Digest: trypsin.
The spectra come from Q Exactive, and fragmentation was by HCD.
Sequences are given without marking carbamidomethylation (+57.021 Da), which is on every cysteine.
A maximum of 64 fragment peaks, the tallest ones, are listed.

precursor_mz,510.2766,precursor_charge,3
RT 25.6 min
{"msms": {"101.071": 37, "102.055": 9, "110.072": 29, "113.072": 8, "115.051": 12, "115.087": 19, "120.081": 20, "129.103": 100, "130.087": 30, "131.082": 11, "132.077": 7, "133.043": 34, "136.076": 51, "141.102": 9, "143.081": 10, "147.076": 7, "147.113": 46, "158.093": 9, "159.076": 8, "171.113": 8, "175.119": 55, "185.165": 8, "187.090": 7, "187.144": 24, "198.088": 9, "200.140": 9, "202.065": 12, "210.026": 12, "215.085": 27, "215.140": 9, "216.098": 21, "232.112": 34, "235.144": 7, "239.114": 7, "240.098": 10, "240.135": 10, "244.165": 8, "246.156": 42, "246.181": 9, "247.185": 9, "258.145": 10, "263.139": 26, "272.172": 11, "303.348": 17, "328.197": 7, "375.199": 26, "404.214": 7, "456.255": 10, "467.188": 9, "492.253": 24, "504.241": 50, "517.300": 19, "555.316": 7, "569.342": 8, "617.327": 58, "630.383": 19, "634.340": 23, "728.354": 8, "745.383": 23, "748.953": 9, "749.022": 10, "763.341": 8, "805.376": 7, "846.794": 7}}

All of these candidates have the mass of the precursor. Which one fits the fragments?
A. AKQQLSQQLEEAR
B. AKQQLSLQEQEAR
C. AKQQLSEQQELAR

AKQQLSQQLEEAR, labeled A. Compare the matched b and y ions: 10 for A, 7 for B and 6 for C.

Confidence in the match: secure
Assignments:
m/z 101.071: Q immonium
m/z 102.055: E immonium
m/z 158.093: y1-NH3
m/z 175.119: y1
m/z 200.140: b2
m/z 246.156: y2
m/z 328.197: b3
m/z 375.199: y3
m/z 456.255: b4
m/z 504.241: y4
m/z 569.342: b5
m/z 617.327: y5
m/z 728.354: y6-NH3
m/z 745.383: y6